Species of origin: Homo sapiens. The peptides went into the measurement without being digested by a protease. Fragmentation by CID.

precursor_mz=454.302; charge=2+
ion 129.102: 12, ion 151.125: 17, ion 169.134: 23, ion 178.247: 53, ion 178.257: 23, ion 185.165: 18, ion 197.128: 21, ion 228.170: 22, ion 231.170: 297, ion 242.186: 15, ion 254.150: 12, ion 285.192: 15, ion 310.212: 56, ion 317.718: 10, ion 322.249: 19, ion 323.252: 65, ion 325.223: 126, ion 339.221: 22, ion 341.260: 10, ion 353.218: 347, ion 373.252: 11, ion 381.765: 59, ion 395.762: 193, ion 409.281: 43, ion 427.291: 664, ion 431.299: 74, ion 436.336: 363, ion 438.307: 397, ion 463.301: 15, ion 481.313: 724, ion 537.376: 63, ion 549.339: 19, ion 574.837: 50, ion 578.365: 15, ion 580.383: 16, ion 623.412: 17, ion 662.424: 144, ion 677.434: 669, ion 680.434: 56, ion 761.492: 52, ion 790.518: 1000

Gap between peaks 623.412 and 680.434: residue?
A gap of 57.022 fits glycine (G), residue mass 57.021.

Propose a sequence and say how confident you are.
KVGPVPVLV
Reliability: 0.99

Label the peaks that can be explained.
231.170 [y2], 427.291 [y4], 623.412 [y6], 680.434 [y7], 228.170 [b2], 285.192 [b3], 481.313 [b5], 578.365 [b6], 677.434 [b7], 339.221 [b7^2], 790.518 [b8], 395.762 [b8^2], 409.281 [y4-H2O], 463.301 [b5-H2O], 169.134 [int. PV-CO], 197.128 [int. PV], 254.150 [int. VGP], 310.212 [int. PVL], 353.218 [int. VGPV]

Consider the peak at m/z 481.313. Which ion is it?
m/z 481.313 is identified as b5, representing the first 5 residues (KVGPV), charge 1+.